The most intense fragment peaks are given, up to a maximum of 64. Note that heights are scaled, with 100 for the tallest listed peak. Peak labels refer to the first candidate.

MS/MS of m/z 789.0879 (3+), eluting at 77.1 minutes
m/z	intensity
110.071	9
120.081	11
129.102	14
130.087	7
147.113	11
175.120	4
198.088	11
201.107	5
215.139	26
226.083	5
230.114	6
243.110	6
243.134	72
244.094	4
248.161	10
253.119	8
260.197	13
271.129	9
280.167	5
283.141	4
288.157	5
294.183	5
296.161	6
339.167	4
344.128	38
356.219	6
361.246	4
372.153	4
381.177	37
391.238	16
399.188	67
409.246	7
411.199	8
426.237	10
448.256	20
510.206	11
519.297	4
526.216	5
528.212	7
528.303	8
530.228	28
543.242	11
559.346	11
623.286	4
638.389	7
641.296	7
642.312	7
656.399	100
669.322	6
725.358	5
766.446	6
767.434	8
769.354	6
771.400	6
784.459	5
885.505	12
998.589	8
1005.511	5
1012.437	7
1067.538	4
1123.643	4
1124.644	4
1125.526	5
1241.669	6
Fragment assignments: y1 at 147.113, y2 at 248.161, y3 at 361.246, y5 at 559.346, y6 at 656.399, y7 at 784.459, y8 at 885.505, y9 at 998.589, y11 at 1241.669, y18++ at 1005.511, b2 at 243.134, b3 at 356.219, y1-H2O at 129.102, y1-NH3 at 130.087, y6-H2O at 638.389, y7-H2O at 766.446, y7-NH3 at 767.434, a2 at 215.139, PPT internal at 296.161, PMD internal at 344.128, QNE internal at 372.153, PPTI internal at 409.246, PSIQ internal at 426.237, PMDPS internal at 528.212, PMDPSI internal at 641.296, PSIQNE internal at 669.322
Leading candidate: IEIPMDPSIQNELTQPPTITK
Reliability: fairly confident, 90%
Runners-up: none close
Mods: none; Formula: C104H173N25O35S; Calculated mass: 2364.2247 Da; Precursor error: +7.3 ppm; Species: Homo sapiens; Order not fixed by the main ion series: I1-E2, P4-Q10, N11-E12, P17-T18

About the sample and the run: Sample origin: Homo sapiens. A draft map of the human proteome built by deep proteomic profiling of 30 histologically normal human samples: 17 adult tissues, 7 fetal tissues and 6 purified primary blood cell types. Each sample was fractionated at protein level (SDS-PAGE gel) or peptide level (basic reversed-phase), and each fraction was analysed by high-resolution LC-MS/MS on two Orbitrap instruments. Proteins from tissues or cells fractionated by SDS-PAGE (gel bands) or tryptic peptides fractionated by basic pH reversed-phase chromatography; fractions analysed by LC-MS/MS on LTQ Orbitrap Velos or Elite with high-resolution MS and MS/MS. Fragmented by HCD.